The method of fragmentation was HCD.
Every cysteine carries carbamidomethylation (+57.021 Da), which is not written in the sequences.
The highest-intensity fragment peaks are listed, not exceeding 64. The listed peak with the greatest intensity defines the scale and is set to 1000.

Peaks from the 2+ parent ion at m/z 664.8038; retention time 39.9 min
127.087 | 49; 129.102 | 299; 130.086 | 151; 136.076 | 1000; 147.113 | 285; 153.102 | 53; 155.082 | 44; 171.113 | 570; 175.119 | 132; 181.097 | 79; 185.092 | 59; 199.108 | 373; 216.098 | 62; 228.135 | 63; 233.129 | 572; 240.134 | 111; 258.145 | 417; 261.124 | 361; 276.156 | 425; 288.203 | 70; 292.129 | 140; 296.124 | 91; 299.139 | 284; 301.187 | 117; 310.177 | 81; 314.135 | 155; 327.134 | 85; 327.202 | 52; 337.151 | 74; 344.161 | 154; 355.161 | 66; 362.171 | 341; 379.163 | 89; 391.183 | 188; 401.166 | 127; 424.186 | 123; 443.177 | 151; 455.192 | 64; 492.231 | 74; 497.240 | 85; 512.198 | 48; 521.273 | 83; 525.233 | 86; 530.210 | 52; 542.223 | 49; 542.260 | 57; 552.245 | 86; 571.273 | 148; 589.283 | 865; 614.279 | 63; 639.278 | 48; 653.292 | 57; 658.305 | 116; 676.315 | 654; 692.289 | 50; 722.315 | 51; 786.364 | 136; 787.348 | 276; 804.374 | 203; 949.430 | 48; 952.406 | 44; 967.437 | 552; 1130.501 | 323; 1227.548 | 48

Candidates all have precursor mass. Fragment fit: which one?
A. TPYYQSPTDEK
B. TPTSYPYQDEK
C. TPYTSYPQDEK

A
Matched b and y ions: 15 for A, 7 for B and 9 for C.

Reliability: 99%
Peak annotations: 129.102 (y1-H2O), 130.086 (y1-NH3), 136.076 (Imm-Y), 147.113 (y1), 171.113 (a2), 181.097 (b2-H2O), 185.092 (SP internal), 199.108 (b2), 216.098 (QS internal), 233.129 (PY-CO internal), 258.145 (y2-H2O), 261.124 (PY internal), 276.156 (y2), 292.129 (YQ internal), 296.124 (PTD-H2O internal), 299.139 (YY-CO internal), 314.135 (PTD internal), 327.134 (YY internal), 344.161 (b3-H2O), 362.171 (b3), 379.163 (YQS internal), 391.183 (y3), 401.166 (SPTD internal), 424.186 (PYY internal), 443.177 (PTDE internal), 455.192 (YYQ internal), 492.231 (y4), 497.240 (a4), 525.233 (b4), 542.223 (YYQS internal), 552.245 (PYYQ internal), 571.273 (y5-H2O), 589.283 (y5), 614.279 (y10++), 639.278 (PYYQS internal), 653.292 (b5), 658.305 (y6-H2O), 676.315 (y6), 722.315 (b6-H2O), 786.364 (y7-H2O), 787.348 (y7-NH3), 804.374 (y7), 949.430 (y8-H2O), 967.437 (y8), 1130.501 (y9), 1227.548 (y10)